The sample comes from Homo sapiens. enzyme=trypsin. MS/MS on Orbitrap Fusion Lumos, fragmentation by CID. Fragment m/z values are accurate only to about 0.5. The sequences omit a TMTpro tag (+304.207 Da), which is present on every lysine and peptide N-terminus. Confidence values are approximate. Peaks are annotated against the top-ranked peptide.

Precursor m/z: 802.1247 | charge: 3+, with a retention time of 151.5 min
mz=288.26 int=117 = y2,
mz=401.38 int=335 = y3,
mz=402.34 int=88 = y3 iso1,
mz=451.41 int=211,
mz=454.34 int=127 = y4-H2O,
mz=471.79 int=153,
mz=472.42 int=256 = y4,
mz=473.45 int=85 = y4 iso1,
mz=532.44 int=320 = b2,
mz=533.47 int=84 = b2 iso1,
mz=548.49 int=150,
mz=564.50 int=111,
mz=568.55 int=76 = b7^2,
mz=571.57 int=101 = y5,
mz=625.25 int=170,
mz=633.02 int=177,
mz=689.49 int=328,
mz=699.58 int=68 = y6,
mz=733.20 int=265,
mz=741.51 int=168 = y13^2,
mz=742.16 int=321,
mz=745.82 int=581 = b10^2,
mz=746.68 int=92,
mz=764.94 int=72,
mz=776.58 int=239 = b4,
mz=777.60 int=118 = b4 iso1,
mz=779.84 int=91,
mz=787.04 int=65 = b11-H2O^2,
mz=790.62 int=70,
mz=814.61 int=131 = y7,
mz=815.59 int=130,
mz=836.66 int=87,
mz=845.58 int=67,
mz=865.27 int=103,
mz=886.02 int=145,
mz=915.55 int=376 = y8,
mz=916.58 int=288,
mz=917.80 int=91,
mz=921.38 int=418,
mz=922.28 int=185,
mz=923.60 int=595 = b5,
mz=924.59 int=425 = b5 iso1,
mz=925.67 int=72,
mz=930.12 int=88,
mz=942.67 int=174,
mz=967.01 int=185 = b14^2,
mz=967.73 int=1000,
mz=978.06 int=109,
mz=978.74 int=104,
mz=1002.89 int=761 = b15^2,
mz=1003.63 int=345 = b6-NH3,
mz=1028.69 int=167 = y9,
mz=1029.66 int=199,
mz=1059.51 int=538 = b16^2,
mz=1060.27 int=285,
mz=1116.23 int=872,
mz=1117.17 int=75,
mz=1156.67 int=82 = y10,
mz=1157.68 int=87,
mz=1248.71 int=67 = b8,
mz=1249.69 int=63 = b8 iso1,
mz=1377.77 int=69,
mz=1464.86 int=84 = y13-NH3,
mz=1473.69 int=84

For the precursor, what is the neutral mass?
Neutral mass = 3 × (m/z − 1.00728) = 2403.352 Da.

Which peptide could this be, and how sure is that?
NIPFFPDLQITDQVALLR
Chance of being right: 99%
Other possibilities: nothing close

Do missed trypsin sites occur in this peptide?
Missed sites: 0.

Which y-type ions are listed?
y2, y3, y4, y5, y6, y7, y8, y9, y10 and y13.